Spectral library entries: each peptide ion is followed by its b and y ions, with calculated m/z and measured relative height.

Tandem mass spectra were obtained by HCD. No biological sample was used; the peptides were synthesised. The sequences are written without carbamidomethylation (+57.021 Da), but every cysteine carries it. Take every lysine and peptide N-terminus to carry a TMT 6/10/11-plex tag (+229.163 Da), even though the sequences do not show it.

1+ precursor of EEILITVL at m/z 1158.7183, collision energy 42
359.213	30	b1
488.255	100	b2
601.339	42	b3
714.424	19	b4
827.508	3	b5

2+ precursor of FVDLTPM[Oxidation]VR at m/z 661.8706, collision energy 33
175.119	33	y1
274.187	8	y2
377.239	42	b1
476.307	17	b2
591.334	100	b3
704.418	17	b4
732.407	25	y6
805.466	42	b5

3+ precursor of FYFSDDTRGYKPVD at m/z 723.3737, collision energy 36
330.166	6	y3
377.239	11	b1
532.309	2	y7^2
540.302	8	b2
582.832	100	y8^2
631.306	3	b8^2
640.346	13	y9^2
687.370	6	b3
741.375	1	y11^2
774.402	2	b4
814.910	3	y12^2
889.429	10	b5
896.441	6	y13^2
907.509	5	y6
1004.456	35	b6

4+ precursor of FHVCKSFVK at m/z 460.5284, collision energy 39
257.652	37	b2^2
307.187	8	b3^2
376.276	64	y1
377.239	61	b1
377.556	14	b5^3
387.202	12	b4^2
406.567	15	b6^3
455.590	2	b7^3
475.344	50	y2
488.292	3	y8^3
488.613	2	b8^3
514.298	100	b2
533.855	28	y5^2
565.831	4	b5^2
609.347	5	b6^2
613.366	17	b3
613.870	52	y6^2
622.413	14	y3
663.404	14	y7^2
682.881	3	b7^2
709.445	16	y4
732.415	1	b8^2
773.397	1	b4

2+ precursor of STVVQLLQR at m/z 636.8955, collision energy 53
175.119	62	y1
303.178	9	y2
317.202	34	b1
416.262	6	y3
418.250	77	b2
517.318	100	b3
529.346	4	y4
616.387	45	b4
657.404	2	y5
744.445	16	b5
756.473	2	y6

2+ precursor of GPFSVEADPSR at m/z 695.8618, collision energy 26
175.119	5	y1
287.192	4	b1
359.204	100	y3
531.313	2	b3
545.268	4	y5
618.345	2	b4
717.413	4	b5
846.456	7	b6
860.411	1	y8
917.493	3	b7
1032.520	86	b8
1104.532	3	y10
1216.605	2	b10